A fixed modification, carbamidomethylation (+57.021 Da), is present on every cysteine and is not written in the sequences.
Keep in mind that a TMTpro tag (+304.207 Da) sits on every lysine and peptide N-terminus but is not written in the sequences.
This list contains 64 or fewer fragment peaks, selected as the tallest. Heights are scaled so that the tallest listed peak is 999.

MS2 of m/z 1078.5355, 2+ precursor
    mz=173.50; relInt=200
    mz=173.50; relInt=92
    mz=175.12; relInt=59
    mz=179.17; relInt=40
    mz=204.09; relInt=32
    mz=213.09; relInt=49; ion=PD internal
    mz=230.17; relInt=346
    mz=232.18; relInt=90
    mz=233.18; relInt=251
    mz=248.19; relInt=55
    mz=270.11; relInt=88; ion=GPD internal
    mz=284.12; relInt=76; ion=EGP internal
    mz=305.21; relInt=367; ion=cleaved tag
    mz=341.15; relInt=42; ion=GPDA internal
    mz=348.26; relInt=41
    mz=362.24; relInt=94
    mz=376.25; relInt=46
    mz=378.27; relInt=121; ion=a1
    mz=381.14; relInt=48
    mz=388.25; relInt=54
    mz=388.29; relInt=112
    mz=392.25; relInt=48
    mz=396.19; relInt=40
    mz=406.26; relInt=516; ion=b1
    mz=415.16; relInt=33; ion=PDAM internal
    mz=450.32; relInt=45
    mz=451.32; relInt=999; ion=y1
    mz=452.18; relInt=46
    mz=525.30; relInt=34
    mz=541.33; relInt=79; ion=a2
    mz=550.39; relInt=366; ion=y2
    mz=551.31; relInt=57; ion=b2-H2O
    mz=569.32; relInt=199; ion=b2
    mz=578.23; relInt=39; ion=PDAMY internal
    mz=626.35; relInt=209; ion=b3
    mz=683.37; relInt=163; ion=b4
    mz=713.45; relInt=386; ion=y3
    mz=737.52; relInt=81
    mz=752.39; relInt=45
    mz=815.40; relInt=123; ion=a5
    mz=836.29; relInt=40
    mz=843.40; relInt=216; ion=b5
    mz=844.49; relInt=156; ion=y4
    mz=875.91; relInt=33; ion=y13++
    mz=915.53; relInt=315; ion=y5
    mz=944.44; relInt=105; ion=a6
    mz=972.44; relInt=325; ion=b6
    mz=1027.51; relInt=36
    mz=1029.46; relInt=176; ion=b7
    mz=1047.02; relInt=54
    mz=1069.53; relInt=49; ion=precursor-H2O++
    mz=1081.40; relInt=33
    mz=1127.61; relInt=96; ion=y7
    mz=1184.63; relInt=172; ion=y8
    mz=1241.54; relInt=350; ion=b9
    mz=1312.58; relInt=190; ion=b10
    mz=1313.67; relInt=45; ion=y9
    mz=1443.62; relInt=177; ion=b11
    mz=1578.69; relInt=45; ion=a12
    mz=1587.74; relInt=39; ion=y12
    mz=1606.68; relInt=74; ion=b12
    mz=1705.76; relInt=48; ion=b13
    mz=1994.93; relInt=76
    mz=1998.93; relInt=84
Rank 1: TYGGCEGPDAMYVK (prob. 99%)
Mass error: -0.5 ppm
Explained intensity: 75%
Bond coverage: 12 of 13
Order taken from the database: P8-D9

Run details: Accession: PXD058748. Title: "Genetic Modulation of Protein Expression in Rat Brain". Origin (species): Rattus norvegicus. Conditions of this sample: material: whole brain. Protein digestion was performed with trypsin. For these measurements the instrument was Orbitrap Fusion and fragmentation was done by HCD.